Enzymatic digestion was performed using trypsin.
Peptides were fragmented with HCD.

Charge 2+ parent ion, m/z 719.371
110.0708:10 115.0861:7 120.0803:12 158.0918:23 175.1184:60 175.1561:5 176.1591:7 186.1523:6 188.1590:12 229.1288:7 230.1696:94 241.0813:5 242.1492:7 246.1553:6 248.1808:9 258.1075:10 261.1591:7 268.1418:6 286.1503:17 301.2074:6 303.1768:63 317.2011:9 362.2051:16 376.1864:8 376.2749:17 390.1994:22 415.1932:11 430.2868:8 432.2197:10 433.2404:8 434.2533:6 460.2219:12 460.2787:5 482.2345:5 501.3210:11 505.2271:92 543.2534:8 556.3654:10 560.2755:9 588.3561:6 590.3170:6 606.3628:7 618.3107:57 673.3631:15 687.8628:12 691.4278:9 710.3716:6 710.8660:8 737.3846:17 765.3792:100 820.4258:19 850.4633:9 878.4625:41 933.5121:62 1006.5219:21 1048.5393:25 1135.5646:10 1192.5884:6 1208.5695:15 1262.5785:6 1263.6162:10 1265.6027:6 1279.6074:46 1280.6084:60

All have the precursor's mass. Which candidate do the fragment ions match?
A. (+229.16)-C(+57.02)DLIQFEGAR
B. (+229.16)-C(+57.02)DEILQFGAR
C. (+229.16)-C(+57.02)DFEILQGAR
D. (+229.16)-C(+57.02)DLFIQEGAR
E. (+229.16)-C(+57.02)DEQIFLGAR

Answer: D

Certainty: 99%
Assigned peaks:
imm. F: 120.0803
y1-NH3: 158.0918
y1: 175.1184
y2-NH3: 229.1288
whole tag: 230.1696
int. IQ: 242.1492
y2: 246.1553
int. QE: 258.1075
int. LF: 261.1591
y3-NH3: 286.1503
y3: 303.1768
a1: 362.2051
int. DLF: 376.1864
b1: 390.1994
y4-NH3: 415.1932
y4: 432.2197
b2: 505.2271
y5-NH3: 543.2534
y5: 560.2755
a3: 590.3170
b3: 618.3107
y6: 673.3631
prec-H2O++: 710.3716
a4: 737.3846
b4: 765.3792
y7: 820.4258
a5: 850.4633
b5: 878.4625
y8: 933.5121
b6: 1006.5219
y9: 1048.5393
b7: 1135.5646
b8: 1192.5884
b9: 1263.6162